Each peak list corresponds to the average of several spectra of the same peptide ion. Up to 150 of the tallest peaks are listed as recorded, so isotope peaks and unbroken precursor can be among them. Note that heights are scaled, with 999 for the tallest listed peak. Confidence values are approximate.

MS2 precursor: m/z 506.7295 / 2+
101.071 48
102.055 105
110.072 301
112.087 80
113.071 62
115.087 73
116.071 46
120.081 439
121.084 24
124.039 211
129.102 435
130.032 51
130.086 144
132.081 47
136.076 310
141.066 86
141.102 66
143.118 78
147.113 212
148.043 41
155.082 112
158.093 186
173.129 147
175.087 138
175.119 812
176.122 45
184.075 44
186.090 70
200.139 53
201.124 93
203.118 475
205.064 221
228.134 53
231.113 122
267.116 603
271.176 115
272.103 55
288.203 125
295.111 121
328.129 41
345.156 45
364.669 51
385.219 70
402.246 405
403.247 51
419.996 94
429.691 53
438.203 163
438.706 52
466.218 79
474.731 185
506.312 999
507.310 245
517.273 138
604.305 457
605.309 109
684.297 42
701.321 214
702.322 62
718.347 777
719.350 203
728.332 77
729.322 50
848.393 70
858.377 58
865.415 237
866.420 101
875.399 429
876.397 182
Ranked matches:
#1 M(+15.99)FNSDNLR (very high, 99%)
Mods: oxidation on M1 | Chemical formula: C41H65N13O15S | Monoisotopic mass: 1011.4444 Da | Cleavages seen: 7 of 7 | Protein match: 7alpha-hydroxysteroid dehydrogenase (hdhA, P0AET8) | Location: 1-8 | Residues the ladder does not order: none
What each peak is: Imm-R-NH3 at 112.087; Imm-F at 120.081; Imm-F 13C at 121.084; y1-NH3+ at 158.093; y1+ at 175.119; y1+ 13C at 176.122; NL-CO internal at 200.139; NL internal at 228.134; b2-CH4SO+ at 231.113; a2+ at 267.116; y2-NH3+ at 271.176; y2+ at 288.203; b2+ at 295.111; b3-CH4SO+ at 345.156; y3-NH3+ at 385.219; y3+ at 402.246; y3+ 13C at 403.247; precursor-CH4SO++ at 474.731; y4+ at 517.273; y5+ at 604.305; y5+ 13C at 605.309; y6-NH3+ at 701.321; y6-NH3+ 13C at 702.322; y6+ at 718.347; y6+ 13C at 719.350; y7-NH3+ at 848.393; y7+ at 865.415; y7+ 13C at 866.420

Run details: Source species: Escherichia coli. The experiment used HCD for fragmentation.